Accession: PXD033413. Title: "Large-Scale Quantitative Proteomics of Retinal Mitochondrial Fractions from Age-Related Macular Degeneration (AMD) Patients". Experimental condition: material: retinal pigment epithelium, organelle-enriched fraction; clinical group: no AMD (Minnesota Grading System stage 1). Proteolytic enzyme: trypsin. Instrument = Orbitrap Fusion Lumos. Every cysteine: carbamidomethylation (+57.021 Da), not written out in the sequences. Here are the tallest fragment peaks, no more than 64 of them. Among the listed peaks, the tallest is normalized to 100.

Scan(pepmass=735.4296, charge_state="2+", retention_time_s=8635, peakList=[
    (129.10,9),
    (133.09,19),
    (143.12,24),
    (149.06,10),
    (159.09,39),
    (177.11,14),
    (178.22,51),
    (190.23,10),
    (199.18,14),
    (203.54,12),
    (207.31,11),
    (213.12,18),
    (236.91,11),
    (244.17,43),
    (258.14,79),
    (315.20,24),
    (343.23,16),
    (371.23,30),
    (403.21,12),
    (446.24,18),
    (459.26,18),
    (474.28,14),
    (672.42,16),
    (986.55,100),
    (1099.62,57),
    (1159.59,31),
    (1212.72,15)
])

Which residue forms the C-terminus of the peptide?
Lysine, K.

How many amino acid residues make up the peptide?
Number of residues: 13.

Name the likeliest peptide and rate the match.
{"SGLLLWQLLMAPK": "confident, 99%"}

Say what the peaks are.
y1-H2O 129.10, W immonium 159.09, y2 244.17, b3 258.14, y3 315.20, a4 343.23, b4 371.23, y6 672.42, y8 986.55, y9 1099.62, y10 1212.72

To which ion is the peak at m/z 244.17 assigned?
m/z 244.17, ion y2, the last 2 residues (PK), charge 1+.

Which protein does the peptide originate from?
Probable E3 ubiquitin-protein ligase HECTD4 (HECTD4, Q9Y4D8), residues 314 to 326.

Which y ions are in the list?
y2, y3, y6, y8, y9 and y10.

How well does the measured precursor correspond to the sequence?
m/z (calc) = 735.4311; error = -2.0 ppm.